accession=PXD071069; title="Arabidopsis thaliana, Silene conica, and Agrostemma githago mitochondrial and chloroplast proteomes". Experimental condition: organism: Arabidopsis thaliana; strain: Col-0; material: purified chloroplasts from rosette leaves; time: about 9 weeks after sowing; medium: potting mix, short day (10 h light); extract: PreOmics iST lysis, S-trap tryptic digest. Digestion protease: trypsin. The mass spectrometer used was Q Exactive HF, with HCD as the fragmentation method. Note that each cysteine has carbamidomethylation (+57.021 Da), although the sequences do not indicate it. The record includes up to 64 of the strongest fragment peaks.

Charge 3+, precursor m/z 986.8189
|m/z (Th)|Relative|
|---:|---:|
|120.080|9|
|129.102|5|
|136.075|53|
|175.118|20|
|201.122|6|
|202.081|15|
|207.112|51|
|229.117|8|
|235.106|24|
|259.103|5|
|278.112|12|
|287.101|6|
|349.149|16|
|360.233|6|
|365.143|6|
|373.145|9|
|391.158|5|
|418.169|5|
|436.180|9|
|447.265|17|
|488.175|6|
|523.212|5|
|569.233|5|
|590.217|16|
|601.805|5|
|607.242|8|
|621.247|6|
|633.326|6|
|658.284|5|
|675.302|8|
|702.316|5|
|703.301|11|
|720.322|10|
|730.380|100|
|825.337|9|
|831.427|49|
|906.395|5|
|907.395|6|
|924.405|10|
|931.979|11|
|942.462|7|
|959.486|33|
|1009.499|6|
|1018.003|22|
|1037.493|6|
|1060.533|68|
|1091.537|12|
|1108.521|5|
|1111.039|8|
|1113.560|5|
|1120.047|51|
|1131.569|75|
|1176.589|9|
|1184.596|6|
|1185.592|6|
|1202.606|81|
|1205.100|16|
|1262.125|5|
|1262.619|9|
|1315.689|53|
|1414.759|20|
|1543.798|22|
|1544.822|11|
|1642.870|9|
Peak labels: [(120.080, "immonium F"), (136.075, "immonium Y"), (175.118, "y1"), (201.122, "int VE-CO"), (202.081, "int NS"), (207.112, "a2"), (229.117, "int VE"), (235.106, "b2"), (259.103, "int SNG"), (278.112, "int YN"), (349.149, "b3"), (360.233, "y3"), (365.143, "int YNS"), (373.145, "int NSNG"), (418.169, "b4-H2O"), (436.180, "b4"), (447.265, "y4"), (590.217, "b6-NH3"), (601.805, "y12^2"), (607.242, "b6"), (633.326, "y6"), (702.316, "b7-H2O"), (703.301, "b7-NH3"), (720.322, "b7"), (730.380, "y7"), (831.427, "y8"), (907.395, "b9-NH3"), (931.979, "y18^2"), (942.462, "y9-NH3"), (959.486, "y9"), (1009.499, "y20-NH3^2"), (1018.003, "y20^2"), (1060.533, "y10"), (1091.537, "y21^2"), (1111.039, "y22-H2O^2"), (1113.560, "y11-H2O"), (1120.047, "y22^2"), (1131.569, "y11"), (1176.589, "y23^2"), (1184.596, "y12-H2O"), (1185.592, "y12-H2O iso1"), (1202.606, "y12"), (1205.100, "y24^2"), (1262.125, "y25^2"), (1262.619, "y25^2 iso1"), (1315.689, "y13"), (1414.759, "y14"), (1543.798, "y15"), (1642.870, "y16")]
Call: AYNSNGLGFGDGYVEVLAATQTPGESGKR (90%)
PTMs: none; Calculated monoisotopic mass: 2957.4155 Da; Error: +6.5 ppm; Backbone bonds with an ion: 23 of 28; Neutral mass: 2957.435 Da